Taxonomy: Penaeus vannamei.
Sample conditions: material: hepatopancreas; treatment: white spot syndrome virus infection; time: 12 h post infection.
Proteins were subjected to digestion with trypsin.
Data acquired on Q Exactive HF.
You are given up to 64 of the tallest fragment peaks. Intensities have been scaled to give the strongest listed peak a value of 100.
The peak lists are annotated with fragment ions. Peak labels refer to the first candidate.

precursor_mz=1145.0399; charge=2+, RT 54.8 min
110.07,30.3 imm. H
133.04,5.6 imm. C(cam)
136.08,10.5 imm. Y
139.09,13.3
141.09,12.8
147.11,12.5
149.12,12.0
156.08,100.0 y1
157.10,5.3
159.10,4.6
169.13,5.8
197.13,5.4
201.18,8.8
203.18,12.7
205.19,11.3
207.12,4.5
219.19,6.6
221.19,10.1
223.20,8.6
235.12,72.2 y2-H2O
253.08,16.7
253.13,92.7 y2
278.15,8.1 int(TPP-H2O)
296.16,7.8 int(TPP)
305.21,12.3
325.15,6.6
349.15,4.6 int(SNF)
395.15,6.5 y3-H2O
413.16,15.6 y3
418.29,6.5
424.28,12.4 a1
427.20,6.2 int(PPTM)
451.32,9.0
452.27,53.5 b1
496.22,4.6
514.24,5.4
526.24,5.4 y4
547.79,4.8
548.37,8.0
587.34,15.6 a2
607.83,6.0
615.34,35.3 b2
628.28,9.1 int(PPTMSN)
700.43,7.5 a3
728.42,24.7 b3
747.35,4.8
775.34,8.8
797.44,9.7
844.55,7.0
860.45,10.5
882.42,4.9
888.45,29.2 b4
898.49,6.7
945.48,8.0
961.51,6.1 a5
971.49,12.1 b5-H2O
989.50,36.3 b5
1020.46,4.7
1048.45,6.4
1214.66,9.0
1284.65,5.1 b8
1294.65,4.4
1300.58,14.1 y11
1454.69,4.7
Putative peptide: (itraq8)-FYLC(cam)TPPTMSNFLC(cam)PH
P(correct): 0.99
Alternative assignments: -
Mods: an iTRAQ 8-plex tag on the N-terminus, carbamidomethylation on C4 and carbamidomethylation on C14
Formula: C97[13C]7H153N24[15N]O27S3
Calculated mass: 2288.0735 Da
Cleavages seen: 10 of 15
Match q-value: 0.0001
Source protein: Chitin-binding type-2 domain-containing protein (C7M84_008580, A0A3R7PPG5)
Precursor neutral mass: 2288.065 Da
Specificity: one end was not made by the enzyme
Order taken from the database: P6-T8, M9-F12